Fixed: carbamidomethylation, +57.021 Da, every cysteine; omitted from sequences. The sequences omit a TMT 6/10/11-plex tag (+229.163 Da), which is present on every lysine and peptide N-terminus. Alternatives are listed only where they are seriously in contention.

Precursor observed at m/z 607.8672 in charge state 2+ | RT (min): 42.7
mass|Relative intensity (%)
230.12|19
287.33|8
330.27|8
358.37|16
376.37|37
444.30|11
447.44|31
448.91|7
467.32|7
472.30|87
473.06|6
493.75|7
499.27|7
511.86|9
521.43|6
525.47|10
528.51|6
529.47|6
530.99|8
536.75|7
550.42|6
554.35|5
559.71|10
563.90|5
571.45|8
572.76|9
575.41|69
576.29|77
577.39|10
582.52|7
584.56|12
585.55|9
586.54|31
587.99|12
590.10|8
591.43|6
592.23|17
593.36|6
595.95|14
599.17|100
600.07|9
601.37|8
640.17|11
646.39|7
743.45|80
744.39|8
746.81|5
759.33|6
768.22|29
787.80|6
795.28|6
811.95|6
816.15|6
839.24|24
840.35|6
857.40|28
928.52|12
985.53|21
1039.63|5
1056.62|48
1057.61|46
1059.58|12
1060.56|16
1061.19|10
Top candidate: GANPAQAK (0.99)
Modified residues: only the fixed ones
Molecular formula: C47[13C]8H93N13[15N]2O15
Calculated mass: 1213.7185 Da
Precursor error: +1.1 ppm
Share of listed intensity explained: 48%
Backbone bonds with an ion: 7 of 7
Source protein: Plant auxin-responsive GH3 (PAPYR_1798, A0ABQ8UVT7)
Species: Paratrimastix pyriformis
Peak identities: 599.17 precursor-H2O^2 | 472.30 b3 | 743.45 y5 | 575.41 y3 | 376.37 y1 | 447.44 y2 | 768.22 b6 | 857.40 y6 | 358.37 b2 or y1-H2O | 928.52 y7 | 640.17 b5 | 444.30 a3 | 287.33 b1 | 330.27 a2 | 744.39 y5+i | 646.39 y4

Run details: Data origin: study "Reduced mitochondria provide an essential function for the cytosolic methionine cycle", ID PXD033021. The specimen is from Paratrimastix pyriformis. Proteins were proteolysed with trypsin. The peptide ions were fragmented by CID; the mass spectrometer was Orbitrap Fusion. The fragment scans are low resolution (about ±0.5 m/z).